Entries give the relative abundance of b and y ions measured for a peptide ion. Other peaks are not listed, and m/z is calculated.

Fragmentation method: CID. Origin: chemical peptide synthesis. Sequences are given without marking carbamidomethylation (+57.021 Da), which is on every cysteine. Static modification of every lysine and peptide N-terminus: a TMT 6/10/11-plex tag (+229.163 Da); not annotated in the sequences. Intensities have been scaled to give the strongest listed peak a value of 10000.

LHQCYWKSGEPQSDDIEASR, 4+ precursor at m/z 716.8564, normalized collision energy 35
mz 874.437 intens 10000 [y14++]; mz 583.294 intens 6499 [y14+++]; mz 559.260 intens 2800 [y10++]; mz 892.401 intens 2000 [y8]; mz 764.037 intens 1899 [b15+++]; mz 1117.545 intens 1700 [b6]; mz 492.272 intens 1400 [b7+++]; mz 480.313 intens 1000 [b2];
mz 967.476 intens 1000 [y15++]; mz 801.732 intens 900 [b16+++]; mz 462.231 intens 800 [y4]; mz 575.315 intens 800 [y5]; mz 615.655 intens 800 [b11+++]; mz 690.342 intens 800 [y6]; mz 737.905 intens 800 [b7++]; mz 658.342 intens 700 [b12+++];
mz 805.369 intens 700 [y7]; mz 844.746 intens 600 [b17+++]; mz 987.009 intens 600 [b12++]; mz 1049.008 intens 600 [y16++]; mz 384.705 intens 500 [b4++]; mz 521.283 intens 500 [b8+++]; mz 540.290 intens 500 [b9+++]; mz 687.352 intens 500 [b13+++];
mz 695.808 intens 500 [y13++]; mz 304.690 intens 300 [b3++]; mz 333.188 intens 300 [y3]; mz 466.237 intens 300 [b5++]; mz 608.372 intens 300 [b3]; mz 699.674 intens 300 [y16+++]; mz 781.421 intens 300 [b8++]; mz 1129.023 intens 300 [y17++];
mz 343.254 intens 200 [b1]; mz 652.292 intens 200 [y12++]; mz 725.695 intens 200 [b14+++]; mz 795.704 intens 200 [y18+++]; mz 809.932 intens 200 [b9++]; mz 868.425 intens 200 [b18+++]; mz 931.466 intens 200 [b5]; mz 1020.459 intens 200 [y9];
mz 1145.552 intens 200 [b15++]; mz 768.402 intens 100 [b4]; mz 897.436 intens 100 [b19+++]; mz 1088.038 intens 100 [b14++]; mz 1390.608 intens 100 [y13]

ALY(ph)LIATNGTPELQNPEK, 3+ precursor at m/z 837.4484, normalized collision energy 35
mz 592.330 intens 10000 [y8++]; mz 602.371 intens 7202 [y3]; mz 716.414 intens 4199 [y4]; mz 1183.652 intens 3301 [y8]; mz 954.526 intens 2900 [b6]; mz 376.276 intens 2300 [y1]; mz 883.489 intens 1899 [b5]; mz 770.405 intens 1801 [b4];
mz 1055.574 intens 1300 [b7]; mz 671.364 intens 1200 [y10++]; mz 642.854 intens 1100 [y9++]; mz 814.428 intens 900 [y13++]; mz 957.557 intens 900 [y6]; mz 1327.686 intens 900 [b10]; mz 844.473 intens 800 [y5]; mz 414.291 intens 700 [b2];
mz 1169.617 intens 500 [b8]; mz 358.711 intens 400 [y4++]; mz 479.282 intens 400 [y6++]; mz 505.318 intens 400 [y2]; mz 657.321 intens 400 [b3]; mz 778.910 intens 400 [y12++]; mz 1086.599 intens 400 [y7]; mz 870.970 intens 300 [y14++];
mz 422.740 intens 200 [y5++]; mz 1105.569 intens 200 [y17++]; mz 1284.700 intens 200 [y9]; mz 927.512 intens 100 [y15++]; mz 1226.638 intens 100 [b9]; mz 1553.781 intens 100 [b12]

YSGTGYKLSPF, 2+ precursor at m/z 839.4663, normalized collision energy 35
mz 708.400 intens 10000 [b9++]; mz 664.884 intens 4399 [b8++]; mz 608.342 intens 2100 [b7++]; mz 1285.699 intens 800 [y10]; mz 393.234 intens 600 [b1]; mz 695.356 intens 600 [b5]; mz 756.927 intens 400 [b10++]; mz 820.513 intens 400 [y5];
mz 1040.598 intens 400 [y7]; mz 1198.667 intens 400 [y9]; mz 480.266 intens 300 [b2]; mz 638.335 intens 300 [b4]; mz 858.419 intens 300 [b6]; mz 1215.677 intens 300 [b7]; mz 1415.793 intens 300 [b9]; mz 537.287 intens 200 [b3];
mz 983.576 intens 200 [y6]; mz 1141.646 intens 200 [y8]; mz 1328.761 intens 200 [b8]; mz 263.139 intens 100 [y2]; mz 599.837 intens 100 [y9++]; mz 643.353 intens 100 [y10++]

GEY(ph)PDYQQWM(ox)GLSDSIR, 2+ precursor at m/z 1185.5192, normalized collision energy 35
mz 871.344 intens 10000 [b5]; mz 1499.695 intens 3999 [y12]; mz 1162.466 intens 3601 [b7]; mz 1290.524 intens 2400 [b8]; mz 659.264 intens 2100 [b3]; mz 747.400 intens 2100 [y7]; mz 1476.603 intens 2000 [b9]; mz 1995.803 intens 1801 [b14];
mz 375.235 intens 1600 [y3]; mz 1080.514 intens 1600 [y9]; mz 1711.774 intens 1300 [y14]; mz 416.234 intens 1100 [b2]; mz 577.294 intens 1100 [y5]; mz 1034.407 intens 1000 [b6]; mz 1042.427 intens 1000 [y16++]; mz 1336.631 intens 1000 [y11];
mz 490.262 intens 900 [y4]; mz 1623.639 intens 900 [b10]; mz 1208.573 intens 800 [y10]; mz 1793.744 intens 800 [b12]; mz 690.378 intens 700 [y6]; mz 750.351 intens 600 [y12++]; mz 807.865 intens 600 [y13++]; mz 977.906 intens 600 [y15++];
mz 447.721 intens 500 [y8++]; mz 894.435 intens 500 [y8]; mz 668.819 intens 400 [y11++]; mz 756.317 intens 400 [b4]; mz 856.391 intens 400 [y14++]; mz 1880.776 intens 400 [b13]; mz 1680.660 intens 300 [b11]; mz 540.761 intens 200 [y9++];
mz 604.790 intens 200 [y10++]; mz 1614.722 intens 200 [y13]; mz 1954.804 intens 200 [y15]